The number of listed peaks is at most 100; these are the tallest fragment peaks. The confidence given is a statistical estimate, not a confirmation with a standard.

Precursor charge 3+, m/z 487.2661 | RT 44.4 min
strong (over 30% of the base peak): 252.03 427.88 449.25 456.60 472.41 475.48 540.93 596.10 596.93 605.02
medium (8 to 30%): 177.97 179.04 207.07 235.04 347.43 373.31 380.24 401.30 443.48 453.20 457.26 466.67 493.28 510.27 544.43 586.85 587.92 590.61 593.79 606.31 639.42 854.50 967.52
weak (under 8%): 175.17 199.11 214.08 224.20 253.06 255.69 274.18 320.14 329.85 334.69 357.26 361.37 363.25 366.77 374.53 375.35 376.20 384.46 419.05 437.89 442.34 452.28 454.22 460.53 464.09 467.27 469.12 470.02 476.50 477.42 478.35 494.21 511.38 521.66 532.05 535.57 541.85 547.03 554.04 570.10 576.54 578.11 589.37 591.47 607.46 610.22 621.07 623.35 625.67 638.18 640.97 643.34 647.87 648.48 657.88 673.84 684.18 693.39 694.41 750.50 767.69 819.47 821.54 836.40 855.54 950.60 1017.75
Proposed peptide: GH[+57.0215]QLLSQEHVVR
Assignment confidence: toss-up, 45%
Could also be: [+57.0215]-GHQLLSQEHVVR (toss-up, 40%)
Too few site-determining ions to place the modification firmly.
Matched peaks under the best match: y1 at 175.17, y2 at 274.18, y3 at 373.31, y4 at 510.27, y5 at 639.42, y7 at 854.50, y7(2+) at 427.88, y8 at 967.52, y9(2+) at 540.93, y10(2+) at 605.02, b2 at 252.03, b3 at 380.24, b4 at 493.28, b5 at 606.31, b6 at 693.39, b6(2+) at 347.43, b7 at 821.54, b9(2+) at 544.43, b10(2+) at 593.79, b11(2+) at 643.34, b5-17 at 589.37, a2 at 224.20, y8-18(2+) or b8(2+) at 475.48, y4 M+1 at 511.38, b5 M+1 at 607.46, y7 M+1 at 855.54

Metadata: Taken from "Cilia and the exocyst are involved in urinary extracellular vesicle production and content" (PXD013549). Sample from Canis lupus familiaris. The sample: strain: MDCK; material: extracellular vesicles from conditioned medium; medium: MEM with 5% exosome-depleted FBS; extract: ultracentrifugation pellet, tryptic digest. The digest was prepared with trypsin. The instrument in this experiment was LTQ Orbitrap Elite. The fragment scans are low resolution (about ±0.5 m/z).